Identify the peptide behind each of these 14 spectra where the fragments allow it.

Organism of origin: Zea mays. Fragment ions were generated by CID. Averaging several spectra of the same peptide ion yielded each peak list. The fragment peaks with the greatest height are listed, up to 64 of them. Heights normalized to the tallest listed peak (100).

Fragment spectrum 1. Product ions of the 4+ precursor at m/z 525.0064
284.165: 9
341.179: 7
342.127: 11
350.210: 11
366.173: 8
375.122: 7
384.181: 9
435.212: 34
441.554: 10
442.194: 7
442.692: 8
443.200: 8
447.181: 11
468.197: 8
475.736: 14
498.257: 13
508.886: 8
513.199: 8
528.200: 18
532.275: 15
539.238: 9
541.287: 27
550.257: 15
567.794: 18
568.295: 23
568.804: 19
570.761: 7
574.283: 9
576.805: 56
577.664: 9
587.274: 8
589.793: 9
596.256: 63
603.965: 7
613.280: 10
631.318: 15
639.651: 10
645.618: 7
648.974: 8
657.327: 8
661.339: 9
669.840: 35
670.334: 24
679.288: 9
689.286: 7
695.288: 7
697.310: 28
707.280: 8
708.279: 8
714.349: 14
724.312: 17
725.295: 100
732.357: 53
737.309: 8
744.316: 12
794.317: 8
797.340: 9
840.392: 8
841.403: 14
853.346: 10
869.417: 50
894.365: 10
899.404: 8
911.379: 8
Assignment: EGSKPDEW(ox)ALVHTFAEHK
Estimated probability: 90%
Competing matches: none found
Monoisotopic mass: 2095.9963 Da
Peaks accounted for: b7-H2O (725.295) | b6-H2O (596.256) | y10++ (576.805) | y6 (732.357) | y7 (869.417) | y7++ (435.212) | y9++ (541.287) | y10-NH3++ (568.295) | y10-NH3++ 13C (568.804) | y5 (631.318) | y6-H2O (714.349) | y8-H2O++ (475.736) | internal-LVH (350.210) | internal-PDE (342.127) | y2 (284.165) | b4-H2O (384.181) | internal-KPD (341.179)

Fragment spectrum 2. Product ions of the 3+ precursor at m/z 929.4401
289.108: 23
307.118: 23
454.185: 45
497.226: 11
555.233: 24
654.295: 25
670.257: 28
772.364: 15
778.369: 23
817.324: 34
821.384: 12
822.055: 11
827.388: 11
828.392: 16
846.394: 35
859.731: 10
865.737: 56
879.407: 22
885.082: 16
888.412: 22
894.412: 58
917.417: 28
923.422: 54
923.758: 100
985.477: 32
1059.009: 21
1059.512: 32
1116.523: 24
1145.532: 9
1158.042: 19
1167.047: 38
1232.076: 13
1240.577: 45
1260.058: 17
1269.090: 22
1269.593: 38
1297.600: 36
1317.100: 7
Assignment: GPLNN(deam)WATHLSDPLHTTIFDTFGGSS
Estimated probability: 50%
Competing matches: GPLN(deam)NWATHLSDPLHTTIFDTFGGSS (40%)
Peaks accounted for, assuming the first: p-NH3+++ (923.758) | p-H2O+++ (923.422) | y5 (454.185) | b22++ (1240.577) | b21++ (1167.047) | b23++ 13C (1269.593) | b24++ (1297.600) | y8 (817.324) | b19++ 13C (1059.512) | b18++ (985.477) | y7 (670.257) | b12++ (654.295) | b20++ (1116.523) | y6 (555.233) | y4 (307.118) | y4-H2O (289.108) | b23++ (1269.090) | b19++ (1059.009) | b21-H2O++ (1158.042) | y23++ (1260.058) | b22-NH3++ (1232.076) | b5 (497.226) | y21++ (1145.532)

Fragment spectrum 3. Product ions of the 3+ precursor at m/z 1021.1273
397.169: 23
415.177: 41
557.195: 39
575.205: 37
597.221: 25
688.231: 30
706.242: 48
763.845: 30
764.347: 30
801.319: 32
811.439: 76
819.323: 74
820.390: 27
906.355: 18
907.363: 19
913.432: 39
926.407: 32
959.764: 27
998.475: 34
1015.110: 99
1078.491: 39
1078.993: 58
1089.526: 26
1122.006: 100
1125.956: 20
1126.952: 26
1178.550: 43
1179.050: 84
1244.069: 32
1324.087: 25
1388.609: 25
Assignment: EGVEC(cam)MLSC(cam)GLWLHNADYDPMTHVVK
Estimated probability: 90%
Competing matches: none found
Monoisotopic mass: 3060.3602 Da
Peaks accounted for: y19++ (1122.006) | p-H2O+++ (1015.110) | y20++ 13C (1179.050) | y7 (811.439) | b7 (819.323) | y18++ 13C (1078.993) | b6 (706.242) | y20++ (1178.550) | b4 (415.177) | y15++ (913.432) | b5-H2O (557.195) | y18++ (1078.491) | b5 (575.205) | y17++ (998.475) | b7-H2O (801.319) | y21++ (1244.069) | y13++ 13C (764.347) | y13++ (763.845) | b6-H2O (688.231) | y14++ (820.390) | y9 (1089.526) | y22++ (1324.087) | y23++ (1388.609) | b4-H2O (397.169) | b19++ (1125.956) | b8 13C (907.363) | b8 (906.355)

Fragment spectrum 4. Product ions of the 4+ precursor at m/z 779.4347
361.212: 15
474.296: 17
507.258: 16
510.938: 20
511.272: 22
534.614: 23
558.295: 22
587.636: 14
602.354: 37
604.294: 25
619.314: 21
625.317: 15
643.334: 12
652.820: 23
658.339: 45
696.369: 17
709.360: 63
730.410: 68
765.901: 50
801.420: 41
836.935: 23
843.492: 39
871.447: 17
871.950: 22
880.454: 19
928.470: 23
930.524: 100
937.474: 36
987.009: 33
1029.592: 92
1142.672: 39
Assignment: GGHAALPHHTIDPILAASNVIVSLQQLVSR
Estimated probability: 99%
Competing matches: none found
Monoisotopic mass: 3113.7098 Da
Peaks accounted for: y8 (930.524) | y9 (1029.592) | y6 (730.410) | b14++ (709.360) | b15++ (765.901) | b20+++ (658.339) | b16++ (801.420) | y7 (843.492) | y10 (1142.672) | y5 (602.354) | b19++ (937.474) | b20++ (987.009) | b12++ (604.294) | b16+++ (534.614) | b13++ (652.820) | b17++ (836.935) | b19-H2O++ (928.470) | b17+++ (558.295) | b15+++ 13C (511.272) | b18-H2O++ 13C (871.950) | b15+++ (510.938) | b18++ (880.454) | b18-H2O++ (871.447) | y4 (474.296) | b6 (507.258) | b19+++ (625.317) | y3 (361.212)

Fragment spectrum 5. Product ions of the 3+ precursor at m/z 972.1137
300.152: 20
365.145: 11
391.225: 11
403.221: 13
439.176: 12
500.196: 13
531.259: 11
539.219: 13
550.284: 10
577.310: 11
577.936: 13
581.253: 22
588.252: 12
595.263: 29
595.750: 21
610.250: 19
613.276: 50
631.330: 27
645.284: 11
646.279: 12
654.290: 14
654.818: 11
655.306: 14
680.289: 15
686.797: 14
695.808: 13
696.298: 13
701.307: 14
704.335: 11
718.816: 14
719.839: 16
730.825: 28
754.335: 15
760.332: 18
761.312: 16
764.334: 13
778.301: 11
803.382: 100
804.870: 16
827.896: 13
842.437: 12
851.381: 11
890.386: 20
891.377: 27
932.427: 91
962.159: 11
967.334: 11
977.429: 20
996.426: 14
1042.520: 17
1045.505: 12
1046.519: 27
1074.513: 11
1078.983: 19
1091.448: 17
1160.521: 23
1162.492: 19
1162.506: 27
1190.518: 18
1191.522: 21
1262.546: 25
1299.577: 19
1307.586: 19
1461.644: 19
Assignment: GLEPSEFEDSVAQAFFDLEN(deam)GNQELK
Estimated probability: 85%
Competing matches: none found
Monoisotopic mass: 2913.3192 Da
Peaks accounted for: y7 (803.382) | y8 (932.427) | b6 (613.276) | b6-H2O (595.263) | a11 (1162.506) | y5 (631.330) | y10 (1160.521) | b11 13C (1191.522) | b3 (300.152) | y23-NH3++ (1299.577) | y11 (1307.586) | b11 (1190.518) | b7 (760.332) | b10 (1091.448) | y13-H2O++ (754.335) | y11++ (654.290) | y12-H2O++ (718.816) | y9 (1045.505) | y11-H2O++ (645.284)

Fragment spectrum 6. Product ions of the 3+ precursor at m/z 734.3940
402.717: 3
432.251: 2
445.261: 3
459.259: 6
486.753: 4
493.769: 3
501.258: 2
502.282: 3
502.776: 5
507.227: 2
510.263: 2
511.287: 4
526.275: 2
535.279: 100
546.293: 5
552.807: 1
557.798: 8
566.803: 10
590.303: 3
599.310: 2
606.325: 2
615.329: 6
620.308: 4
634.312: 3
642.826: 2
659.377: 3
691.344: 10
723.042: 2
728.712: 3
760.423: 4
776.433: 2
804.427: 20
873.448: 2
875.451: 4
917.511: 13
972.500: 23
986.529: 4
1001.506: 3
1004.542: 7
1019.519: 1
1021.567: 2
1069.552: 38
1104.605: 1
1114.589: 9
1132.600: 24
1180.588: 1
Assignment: GGGPTHLAILSQPPDTINGSIR
Estimated probability: 99%
Competing matches: none found
Monoisotopic mass: 2200.1600 Da | From protein: Phosphoenolpyruvate carboxylase 1 (PEP1, P04711) | Protein's organism: Zea mays
Peaks accounted for: y10++ (535.279) | y10 (1069.552) | b12 (1132.600) | y9 (972.500) | b9 (804.427) | b10 (917.511) | b8 (691.344) | b12++ (566.803) | b12-H2O (1114.589) | b12-H2O++ (557.798) | b11 (1004.542) | b10++ (459.259) | b13++ (615.329) | b11++ (502.776) | y5 (546.293) | y7 (760.423) | b11-H2O (986.529) | y9++ (486.753) | y8 (875.451) | b7 (620.308) | y12-NH3++ (634.312) | y11-H2O++ (590.303) | y6 (659.377) | p-NH3+++ (728.712) | b11-H2O++ (493.769) | b9++ (402.717) | y11++ (599.310) | b6 (507.227) | y12++ (642.826) | a9 (776.433) | b13-H2O++ (606.325) | y4 (432.251) | y10-H2O++ (526.275) | y11-NH3 (1180.588) | a12 (1104.605)

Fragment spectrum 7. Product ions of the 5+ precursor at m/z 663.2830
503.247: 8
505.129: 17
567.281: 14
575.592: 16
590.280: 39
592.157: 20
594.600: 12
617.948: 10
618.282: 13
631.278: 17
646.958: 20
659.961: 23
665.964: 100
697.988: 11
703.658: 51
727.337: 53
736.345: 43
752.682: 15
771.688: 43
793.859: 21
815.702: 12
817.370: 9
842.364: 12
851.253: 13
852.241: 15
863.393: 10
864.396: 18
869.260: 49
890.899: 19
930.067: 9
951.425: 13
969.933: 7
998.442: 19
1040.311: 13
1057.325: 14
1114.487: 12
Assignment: GGYSC(cam)N(deam)NDMGFLGSAGHDPLFYSHHSNVDR
Estimated probability: 60%
Competing matches: GGYSC(cam)NN(deam)DMGFLGSAGHDPLFYSHHSNVDR (40%)
Peaks accounted for, assuming the first: y18+++ (665.964) | y6 (727.337) | y19+++ (703.658) | b8 (869.260) | y12++ (736.345) | y21+++ (771.688) | y5 (590.280) | y13++ (793.859) | y17+++ (646.958) | y18++ (998.442) | y15++ (890.899) | y7 (864.396) | internal-C(cam)N(deam)ND (505.129) | y10++ (631.278) | b8-NH3 (852.241) | y20+++ (752.682) | b10 (1057.325) | y16+++ 13C (618.282) | b8-H2O (851.253) | y8 (951.425) | y9 (1114.487) | y16+++ (617.948) | y25+++ (930.067) | y4 (503.247) | y17++ (969.933)

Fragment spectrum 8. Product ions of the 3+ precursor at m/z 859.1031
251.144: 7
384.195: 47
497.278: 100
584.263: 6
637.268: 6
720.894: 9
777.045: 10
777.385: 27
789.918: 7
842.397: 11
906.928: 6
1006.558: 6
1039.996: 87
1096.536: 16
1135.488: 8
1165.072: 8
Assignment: FVHLPAVELPTVHHGLEDFMMR
Estimated probability: 90%
Competing matches: none found
Monoisotopic mass: 2574.2876 Da
Peaks accounted for: b4 (497.278) | y18++ (1039.996) | b3 (384.195) | y20+++ 13C (777.385) | y19++ (1096.536) | y20+++ (777.045) | b13++ (720.894) | y20++ (1165.072) | y9 (1135.488) | internal-HL (251.144) | y4 (584.263) | b9 (1006.558)

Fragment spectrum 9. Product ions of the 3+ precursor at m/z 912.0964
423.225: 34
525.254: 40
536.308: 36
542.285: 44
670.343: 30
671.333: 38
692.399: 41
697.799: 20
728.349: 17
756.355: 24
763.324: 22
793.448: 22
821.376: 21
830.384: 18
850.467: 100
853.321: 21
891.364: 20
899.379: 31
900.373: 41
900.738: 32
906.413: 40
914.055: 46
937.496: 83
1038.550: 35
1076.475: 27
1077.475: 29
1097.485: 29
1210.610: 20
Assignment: GTAVNVQC(cam)M(ox)VFGNMGNTSGTGVLFTR
Estimated probability: 85%
Competing matches: none found
Monoisotopic mass: 2733.2673 Da
Peaks accounted for: y8 (850.467) | y9 (937.496) | b6 (542.285) | y6 (692.399) | b6-NH3 (525.254) | p-NH3+++ (906.413) | y4 (536.308) | y10 (1038.550) | y3 (423.225) | b7 (670.343) | b10 13C (1077.475) | b10 (1076.475) | y15++ (756.355) | y7 (793.448) | y16-NH3++ (821.376) | b8 (830.384)

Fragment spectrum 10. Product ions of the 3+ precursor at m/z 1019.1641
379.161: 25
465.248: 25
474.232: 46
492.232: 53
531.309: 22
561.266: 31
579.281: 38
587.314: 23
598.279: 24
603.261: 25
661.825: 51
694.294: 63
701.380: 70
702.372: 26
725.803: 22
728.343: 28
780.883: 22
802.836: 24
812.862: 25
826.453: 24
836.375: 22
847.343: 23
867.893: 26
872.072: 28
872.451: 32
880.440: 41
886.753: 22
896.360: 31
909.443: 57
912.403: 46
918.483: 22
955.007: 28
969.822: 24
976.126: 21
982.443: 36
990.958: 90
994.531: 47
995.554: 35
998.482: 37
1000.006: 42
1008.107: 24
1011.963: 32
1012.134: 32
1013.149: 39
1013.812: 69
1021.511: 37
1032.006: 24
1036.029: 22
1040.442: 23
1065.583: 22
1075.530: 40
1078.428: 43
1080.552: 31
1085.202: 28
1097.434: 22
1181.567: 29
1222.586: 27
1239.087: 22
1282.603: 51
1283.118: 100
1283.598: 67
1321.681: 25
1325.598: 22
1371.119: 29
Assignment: GGYTISDN(deam)STGNKPDLIVM(ox)GTGSELEIAAK
Estimated probability: 65%
Competing matches: GGYTISDN(deam)STGNKPDIIVM(ox)GTGSELEIAAK (25%)
Peaks accounted for, assuming the first: y25++ 13C (1283.118) | b19++ (990.958) | b7 (694.294) | b5 (492.232) | y25++ (1282.603) | b5-H2O (474.232) | y17++ (880.440) | y11 (1075.530) | p-H2O+++ (1013.149) | b6 (579.281) | y20-NH3++ (1021.511) | b19-NH3++ (982.443) | b6-H2O (561.266) | b9 (896.360) | y21++ (1080.552) | y23++ (1181.567) | y12 (1222.586) | b17++ (867.893) | y12-NH3++ (603.261) | y13 (1321.681) | b4 (379.161) | b16-NH3++ (802.836) | y24++ (1239.087) | y5 (531.309)

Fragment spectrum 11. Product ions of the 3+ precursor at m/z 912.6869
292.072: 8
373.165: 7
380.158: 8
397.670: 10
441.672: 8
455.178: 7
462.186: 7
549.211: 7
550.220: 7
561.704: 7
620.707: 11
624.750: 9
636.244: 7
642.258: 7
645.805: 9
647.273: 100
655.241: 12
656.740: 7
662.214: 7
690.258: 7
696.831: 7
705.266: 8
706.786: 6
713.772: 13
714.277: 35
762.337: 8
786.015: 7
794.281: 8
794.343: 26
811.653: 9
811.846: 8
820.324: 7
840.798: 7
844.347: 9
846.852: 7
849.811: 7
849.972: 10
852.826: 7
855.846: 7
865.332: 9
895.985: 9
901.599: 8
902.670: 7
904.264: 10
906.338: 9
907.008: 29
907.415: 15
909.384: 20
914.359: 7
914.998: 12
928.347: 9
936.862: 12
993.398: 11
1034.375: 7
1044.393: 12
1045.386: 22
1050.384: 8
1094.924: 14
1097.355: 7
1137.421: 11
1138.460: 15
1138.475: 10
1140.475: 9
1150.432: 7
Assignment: GLC(cam)MSSN(deam)NC(cam)ANVC(cam)QTEN(deam)FPGGEC(cam)K
Estimated probability: 30%
Competing matches: GLC(cam)MSSNN(deam)C(cam)ANVC(cam)QTEN(deam)FPGGEC(cam)K (25%); GLC(cam)MSSNNC(cam)AN(deam)VC(cam)QTEN(deam)FPGGEC(cam)K (25%)
Peaks accounted for, assuming the first: y6 (647.273) | y12++ (714.277) | p-NH3+++ (907.008) | y7 (794.343) | y8 (909.384) | y17++ (993.398) | y7++ (397.670) | b8 (865.332) | internal-C(cam)M (292.072) | y14-H2O++ (811.846) | y12-H2O++ (705.266) | b4 (462.186) | y8++ (455.178) | b6 (636.244) | y5 (550.220) | b5 (549.211) | y10-NH3++ (561.704)

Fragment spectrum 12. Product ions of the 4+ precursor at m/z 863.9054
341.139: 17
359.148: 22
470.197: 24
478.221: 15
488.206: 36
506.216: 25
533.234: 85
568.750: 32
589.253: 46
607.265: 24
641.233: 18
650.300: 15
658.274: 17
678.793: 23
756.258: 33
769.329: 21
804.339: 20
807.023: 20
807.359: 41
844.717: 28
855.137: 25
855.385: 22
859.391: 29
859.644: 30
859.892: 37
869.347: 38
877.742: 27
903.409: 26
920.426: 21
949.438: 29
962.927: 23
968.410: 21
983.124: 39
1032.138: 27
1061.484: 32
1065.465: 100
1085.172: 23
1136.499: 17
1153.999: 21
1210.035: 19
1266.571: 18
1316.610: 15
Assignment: EAASFTSQVIIMNHPGQIGN(deam)GYAPVLDC(cam)HTSH
Estimated probability: 75%
Competing matches: EAASFTSQVIIMN(deam)HPGQIGNGYAPVLDC(cam)HTSH (15%); EAASFTSQVIIMNHPGQ(deam)IGNGYAPVLDC(cam)HTSH (5%)
From protein: Elongation factor 1-alpha (EF1A, Q41803) | Protein's organism: Zea mays
Peaks accounted for, assuming the first: y9 (1065.465) | y9++ (533.234) | b6-H2O (589.253) | y22+++ 13C (807.359) | y27+++ (983.124) | y7 (869.347) | p-NH3++++ 13C (859.892) | b5-H2O (488.206) | y6 (756.258) | y10++ (568.750) | p-NH3++++ (859.644) | p-H2O++++ (859.391) | y26+++ (949.438) | y23+++ (844.717) | y24+++ (877.742) | y28+++ (1032.138) | b9-H2O (903.409) | b5 (506.216) | b6 (607.265) | y12++ (678.793) | b4 (359.148) | y25+++ (920.426) | y21+++ (769.329) | y8 (968.410) | y22+++ (807.023) | b8-H2O (804.339) | y22++ (1210.035) | y5 (641.233) | y23++ (1266.571) | b4-H2O (341.139) | y10 (1136.499) | a5 (478.221)

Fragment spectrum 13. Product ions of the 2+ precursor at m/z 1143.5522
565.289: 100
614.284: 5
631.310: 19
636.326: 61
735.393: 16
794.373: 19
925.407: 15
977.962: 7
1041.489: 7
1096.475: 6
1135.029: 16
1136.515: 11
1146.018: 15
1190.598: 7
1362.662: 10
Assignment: GFQQGLYMGNGGGANVVAPGYTK
Estimated probability: 90%
Competing matches: none found
Monoisotopic mass: 2285.0899 Da
Peaks accounted for: y5 (565.289) | y6 (636.326) | b6 (631.310) | b7 (794.373) | y7 (735.393) | p-NH3++ (1135.029) | b8 (925.407) | y21++ (1041.489) | y13 (1190.598) | b10 (1096.475) | b6-NH3 (614.284)

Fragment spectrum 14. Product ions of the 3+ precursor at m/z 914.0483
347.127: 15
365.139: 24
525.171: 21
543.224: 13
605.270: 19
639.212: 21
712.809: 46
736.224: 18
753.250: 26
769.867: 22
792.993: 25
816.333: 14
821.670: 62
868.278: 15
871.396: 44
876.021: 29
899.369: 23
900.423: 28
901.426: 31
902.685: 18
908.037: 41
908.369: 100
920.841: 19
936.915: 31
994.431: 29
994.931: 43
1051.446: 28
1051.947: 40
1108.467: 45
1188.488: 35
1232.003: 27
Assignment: GGYSC(cam)NNDMGFLGSAGHDPLFYSHH
Estimated probability: 90%
Competing matches: none found
Monoisotopic mass: 2739.1231 Da
Peaks accounted for: p-NH3+++ (908.369) | y22+++ (821.670) | y13++ (712.809) | y20++ (1108.467) | y16++ (871.396) | y18++ 13C (994.931) | p-H2O+++ (908.037) | y19++ 13C (1051.947) | y21++ (1188.488) | y7 13C (901.426) | y17++ (936.915) | y18++ (994.431) | y23+++ (876.021) | y19++ (1051.446) | y7 (900.423) | y22++ (1232.003) | b7 (753.250) | b4 (365.139) | b6 (639.212) | b5 (525.171) | y10++ (605.270) | b18++ (920.841) | b7-NH3 (736.224) | b8 (868.278) | b4-H2O (347.127) | y4 (543.224)